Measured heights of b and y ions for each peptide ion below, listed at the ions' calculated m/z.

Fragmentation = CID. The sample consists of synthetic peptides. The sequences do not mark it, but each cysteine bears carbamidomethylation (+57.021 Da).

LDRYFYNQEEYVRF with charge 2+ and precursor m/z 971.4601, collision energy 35
322.187 | 14 = y2
385.219 | 23 = b3
421.256 | 18 = y3
548.283 | 20 = b4
584.319 | 164 = y4
615.283 | 8 = b9^2+
679.804 | 12 = b10^2+
695.351 | 50 = b5
697.822 | 14 = y10^2+
713.362 | 199 = y5
761.336 | 13 = b11^2+
779.354 | 5 = y11^2+
842.404 | 66 = y6
857.405 | 1000 = y12^2+
858.414 | 134 = b6
888.921 | 201 = b13^2+
914.918 | 23 = y13^2+
972.457 | 4 = b7
1084.506 | 68 = y8
1100.516 | 26 = b8
1229.559 | 101 = b9
1247.569 | 94 = y9
1358.601 | 111 = b10
1394.638 | 47 = y10
1521.664 | 25 = b11
1557.701 | 50 = y11
1620.733 | 23 = b12

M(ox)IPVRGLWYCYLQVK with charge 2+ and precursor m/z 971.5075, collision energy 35
358.180 | 152 = b3
374.240 | 342 = y3
392.231 | 3 = b7^2+
457.248 | 68 = b4
485.271 | 158 = b8^2+
487.244 | 628 = y7^2+
487.324 | 628 = y4
566.802 | 249 = b9^2+
580.284 | 52 = y8^2+
613.349 | 285 = b5
646.818 | 246 = b10^2+
650.387 | 431 = y5
665.337 | 111 = y10^2+
670.370 | 168 = b6
743.387 | 153 = y11^2+
783.455 | 795 = b7
784.891 | 840 = b12^2+
792.921 | 540 = y12^2+
810.418 | 859 = y6
969.534 | 7 = b8
973.481 | 52 = y7
1132.597 | 1000 = b9
1159.560 | 244 = y8
1272.645 | 75 = y9
1292.628 | 522 = b10
1329.666 | 291 = y10
1455.691 | 374 = b11
1485.767 | 49 = y11
1568.775 | 524 = b12
1584.836 | 27 = y12
1681.888 | 112 = y13
1696.834 | 259 = b13
1794.972 | 2 = y14

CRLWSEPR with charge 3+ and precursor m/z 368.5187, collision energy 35
136.589 | 20 = y2^2+
159.073 | 90 = b2^2+
175.119 | 35 = y1
201.111 | 14 = y3^2+
215.615 | 12 = b3^2+
244.627 | 155 = y4^2+
272.172 | 601 = y2
308.655 | 1000 = b4^2+
317.139 | 69 = b2
337.666 | 125 = y5^2+
352.171 | 236 = b5^2+
394.208 | 78 = y6^2+
401.214 | 198 = y3
416.692 | 284 = b6^2+
430.223 | 181 = b3
465.219 | 8 = b7^2+
472.259 | 15 = y7^2+
488.246 | 706 = y4
616.302 | 173 = b4
674.326 | 18 = y5
703.334 | 35 = b5
787.410 | 1 = y6
832.377 | 7 = b6

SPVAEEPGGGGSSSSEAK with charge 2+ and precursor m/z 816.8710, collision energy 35
284.160 | 33 = b3
347.193 | 4 = y3
355.198 | 48 = b4
434.225 | 16 = y4
462.207 | 4 = y11^2+
484.240 | 80 = b5
510.733 | 17 = y12^2+
521.257 | 14 = y5
575.255 | 4 = y13^2+
608.289 | 16 = y6
613.283 | 339 = b6
675.294 | 19 = y15^2+
695.321 | 11 = y7
710.336 | 12 = b7
724.829 | 25 = y16^2+
752.342 | 24 = y8
767.357 | 18 = b8
773.355 | 20 = y17^2+
809.364 | 30 = y9
824.378 | 2 = b9
866.385 | 33 = y10
881.400 | 9 = b10
923.406 | 41 = y11
938.421 | 8 = b11
1020.459 | 1000 = y12
1025.453 | 15 = b12
1112.485 | 8 = b13
1149.502 | 190 = y13
1199.517 | 11 = b14
1278.544 | 93 = y14
1286.550 | 5 = b15
1349.582 | 85 = y15
1415.592 | 25 = b16
1448.650 | 10 = y16
1486.629 | 10 = b17

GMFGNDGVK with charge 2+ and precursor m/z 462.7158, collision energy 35
147.113 | 66 = y1
189.069 | 155 = b2
246.181 | 15 = y2
295.151 | 11 = y6^2+
303.203 | 34 = y3
336.138 | 113 = b3
368.685 | 636 = y7^2+
393.159 | 21 = b4
418.230 | 38 = y4
434.205 | 259 = y8^2+
507.202 | 10 = b5
532.273 | 52 = y5
589.294 | 362 = y6
622.229 | 15 = b6
679.250 | 28 = b7
736.362 | 1000 = y7
778.319 | 106 = b8

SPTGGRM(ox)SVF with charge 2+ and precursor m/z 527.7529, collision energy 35
166.086 | 151 = y1
185.092 | 54 = b2
265.155 | 46 = y2
278.646 | 1 = b6^2+
286.140 | 44 = b3
328.165 | 1 = y5^2+
343.161 | 44 = b4
352.163 | 37 = b7^2+
352.187 | 37 = y3
356.676 | 5 = y6^2+
385.187 | 19 = y7^2+
395.679 | 83 = b8^2+
400.183 | 9 = b5
445.213 | 1000 = b9^2+
484.237 | 232 = y9^2+
499.222 | 18 = y4
556.284 | 38 = b6
655.323 | 20 = y5
703.319 | 37 = b7
712.345 | 89 = y6
769.366 | 290 = y7
790.351 | 66 = b8
870.414 | 184 = y8
889.420 | 230 = b9
967.467 | 4 = y9

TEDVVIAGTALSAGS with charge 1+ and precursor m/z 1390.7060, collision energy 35
434.225 | 6 = y5
445.193 | 5 = b4
505.262 | 23 = y6
544.261 | 20 = b5
606.309 | 23 = y7
657.345 | 45 = b6
663.331 | 110 = y8
728.383 | 140 = b7
734.368 | 240 = y9
785.404 | 92 = b8
847.452 | 147 = y10
886.452 | 148 = b9
946.520 | 51 = y11
957.489 | 469 = b10
1045.589 | 26 = y12
1070.573 | 792 = b11
1157.605 | 724 = b12
1160.616 | 34 = y13
1228.642 | 816 = b13
1285.663 | 1000 = b14

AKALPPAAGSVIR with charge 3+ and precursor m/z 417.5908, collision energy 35
136.092 | 11 = b3^2+
175.119 | 90 = y1
194.139 | 9 = y3^2+
200.139 | 27 = b2
237.655 | 23 = y4^2+
241.160 | 51 = b5^2+
266.166 | 41 = y5^2+
271.176 | 13 = b3
288.203 | 175 = y2
289.687 | 264 = b6^2+
301.685 | 169 = y6^2+
325.205 | 428 = b7^2+
337.203 | 37 = y7^2+
360.724 | 1000 = b8^2+
384.261 | 363 = b4
387.271 | 124 = y3
389.235 | 333 = b9^2+
432.751 | 108 = b10^2+
434.256 | 748 = y9^2+
474.303 | 191 = y4
481.313 | 89 = b5
482.285 | 114 = b11^2+
526.317 | 36 = y11^2+
531.325 | 534 = y5
538.827 | 31 = b12^2+
578.366 | 5 = b6
590.364 | 24 = y12^2+
602.362 | 194 = y6
649.403 | 258 = b7
673.399 | 88 = y7
720.440 | 97 = b8
770.452 | 13 = y8
777.462 | 7 = b9
864.494 | 3 = b10
867.505 | 1 = y9
963.562 | 2 = b11

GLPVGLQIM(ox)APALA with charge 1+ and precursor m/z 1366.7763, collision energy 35
424.255 | 3 = b5
442.266 | 5 = y5
537.340 | 16 = b6
589.301 | 19 = y6
665.398 | 25 = b7
702.385 | 42 = y7
778.482 | 138 = b8
830.444 | 34 = y8
925.518 | 119 = b9
943.528 | 11 = y9
996.555 | 746 = b10
1000.550 | 35 = y10
1093.607 | 18 = b11
1099.618 | 3 = y11
1164.645 | 177 = b12
1196.671 | 640 = y12
1277.729 | 1000 = b13
1309.755 | 16 = y13

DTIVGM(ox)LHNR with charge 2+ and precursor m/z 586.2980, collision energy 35
175.119 | 15 = y1
217.082 | 44 = b2
289.162 | 161 = y2
330.166 | 196 = b3
343.674 | 12 = y5^2+
372.185 | 92 = y6^2+
421.719 | 378 = y7^2+
426.221 | 255 = y3
429.234 | 93 = b4
442.221 | 3 = b8^2+
478.261 | 345 = y8^2+
486.256 | 23 = b5
499.242 | 2 = b9^2+
528.785 | 301 = y9^2+
539.305 | 151 = y4
633.291 | 27 = b6
686.340 | 100 = y5
743.362 | 1000 = y6
746.375 | 37 = b7
842.430 | 456 = y7
883.434 | 123 = b8
955.514 | 41 = y8
997.477 | 41 = b9
1056.562 | 1 = y9

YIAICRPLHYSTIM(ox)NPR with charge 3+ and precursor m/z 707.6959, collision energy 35
267.129 | 2 = y4^2+
272.172 | 8 = y2
277.155 | 63 = b2
323.671 | 6 = y5^2+
348.192 | 52 = b3
374.195 | 4 = y6^2+
386.215 | 12 = y3
389.207 | 2 = b6^2+
437.734 | 5 = b7^2+
461.276 | 14 = b4
494.276 | 6 = b8^2+
499.242 | 11 = y8^2+
533.250 | 40 = y4
562.805 | 178 = b9^2+
567.772 | 22 = y9^2+
621.307 | 35 = b5
624.314 | 7 = y10^2+
644.337 | 191 = b10^2+
646.334 | 48 = y5
672.840 | 54 = y11^2+
687.853 | 93 = b11^2+
738.377 | 35 = b12^2+
747.382 | 55 = y6
750.891 | 27 = y12^2+
777.408 | 28 = b6
794.919 | 35 = b13^2+
830.906 | 249 = y13^2+
834.414 | 158 = y7
868.437 | 31 = b14^2+
874.460 | 5 = b7
887.448 | 181 = y14^2+
922.967 | 1000 = y15^2+
925.458 | 28 = b15^2+
973.984 | 9 = b16^2+
979.509 | 31 = y16^2+
987.544 | 46 = b8
997.477 | 109 = y8
1124.603 | 19 = b9
1134.536 | 8 = y9
1287.667 | 7 = b10
1344.673 | 2 = y11

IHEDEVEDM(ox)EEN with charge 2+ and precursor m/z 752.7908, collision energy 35
251.150 | 37 = b2
262.103 | 85 = y2
362.169 | 3 = b6^2+
380.193 | 45 = b3
391.146 | 100 = y3
484.204 | 7 = b8^2+
495.220 | 132 = b4
538.181 | 211 = y4
624.262 | 400 = b5
653.208 | 538 = y5
696.249 | 311 = y11^2+
723.331 | 1000 = b6
782.251 | 385 = y6
852.373 | 891 = b7
881.319 | 133 = y7
967.400 | 290 = b8
1010.362 | 24 = y8
1114.436 | 267 = b9
1125.389 | 24 = y9
1243.478 | 145 = b10
1254.431 | 11 = y10
1372.521 | 78 = b11

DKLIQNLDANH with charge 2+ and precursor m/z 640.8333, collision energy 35
244.129 | 170 = b2
270.120 | 140 = y2
285.138 | 4 = y5^2+
299.682 | 4 = b5^2+
341.157 | 300 = y3
342.159 | 46 = y6^2+
356.703 | 27 = b6^2+
357.213 | 368 = b3
406.188 | 16 = y7^2+
413.245 | 14 = b7^2+
456.184 | 360 = y4
462.730 | 15 = y8^2+
470.297 | 490 = b4
470.759 | 490 = b8^2+
506.277 | 15 = b9^2+
519.272 | 41 = y9^2+
563.299 | 73 = b10^2+
569.268 | 249 = y5
583.320 | 387 = y10^2+
598.356 | 177 = b5
683.311 | 614 = y6
712.399 | 78 = b6
811.369 | 565 = y7
825.483 | 198 = b7
924.453 | 1000 = y8
940.510 | 634 = b8
1011.547 | 151 = b9
1037.537 | 709 = y9
1125.590 | 469 = b10
1165.632 | 1 = y10